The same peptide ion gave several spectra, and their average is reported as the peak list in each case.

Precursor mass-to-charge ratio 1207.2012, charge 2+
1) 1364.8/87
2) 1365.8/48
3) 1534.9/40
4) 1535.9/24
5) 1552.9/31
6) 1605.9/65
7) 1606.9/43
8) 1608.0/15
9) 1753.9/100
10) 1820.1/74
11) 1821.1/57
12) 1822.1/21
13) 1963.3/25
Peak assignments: 1552.9 = y12, 1820.1 = y15 +PGI, 1364.8 = b11, 1534.9 = b13 +VA, 1605.9 = b14 +A, 1365.8 = b11 iso1, 1606.9 = b14 iso1, 1821.1 = y15 iso1
Suggested sequence: (+304.21)-TSTPGIFAIGDVAAFPLK(+304.21)
Estimated probability: 90%
Next best: -
Molecular formula: C99[13C]14H181N25[15N]2O30 | Monoisotopic mass: 2412.3878 Da | Intensity explained: 71% | Bond coverage: 5 of 17 | Source protein: Monodehydroascorbate reductase, chloroplastic/mitochondrial (MDAR5, P92947) | Residues: 341-358 | Residues whose order the peaks leave open: T1-T3, P4-I6, F7-D11, V12-A13, F15-K18

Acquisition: The specimen is from Arabidopsis thaliana. Fragmentation = CID. Fragment tolerance: 0.5 m/z.